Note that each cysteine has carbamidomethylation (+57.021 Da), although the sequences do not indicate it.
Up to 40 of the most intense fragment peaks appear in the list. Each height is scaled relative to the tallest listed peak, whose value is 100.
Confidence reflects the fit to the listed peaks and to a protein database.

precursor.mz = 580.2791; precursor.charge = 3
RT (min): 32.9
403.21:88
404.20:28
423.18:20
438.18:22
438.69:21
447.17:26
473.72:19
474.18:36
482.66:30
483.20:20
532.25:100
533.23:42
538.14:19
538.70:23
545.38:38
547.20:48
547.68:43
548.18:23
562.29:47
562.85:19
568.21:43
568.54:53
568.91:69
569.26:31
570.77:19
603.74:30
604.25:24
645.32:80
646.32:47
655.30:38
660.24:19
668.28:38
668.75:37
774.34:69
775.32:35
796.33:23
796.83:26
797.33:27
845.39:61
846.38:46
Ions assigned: 403.21 -> y4 | 404.20 -> y4+i | 423.18 -> y8²⁺ | 438.18 -> b7-H2O²⁺ | 447.17 -> b7²⁺ | 473.72 -> b8-H2O²⁺ | 482.66 -> b8²⁺ | 532.25 -> y5 | 533.23 -> y5+i | 547.20 -> b9²⁺ | 603.74 -> b10²⁺ | 645.32 -> y6 | 660.24 -> b5-H2O or y12²⁺ | 668.28 -> b11²⁺ | 774.34 -> y7 | 775.32 -> y7+i | 796.33 -> b14²⁺ or y14-H2O²⁺ | 845.39 -> y8
Best match: QKYEESQAELEGAQK with an M+1 precursor, high, 99%
Formula: C73H116N20O29; Theoretical neutral mass: 1736.8217 Da; Intensity explained: 51%; Bond coverage: 5 of 14; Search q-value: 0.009; Neutral mass: 1737.815 Da (M+1 peak)

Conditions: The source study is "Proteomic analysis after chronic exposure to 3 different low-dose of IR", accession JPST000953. Sample conditions: organism: Oryzias latipes; material: whole body. Cleavage enzyme: trypsin. Expect fragment mass errors of up to 0.5 m/z.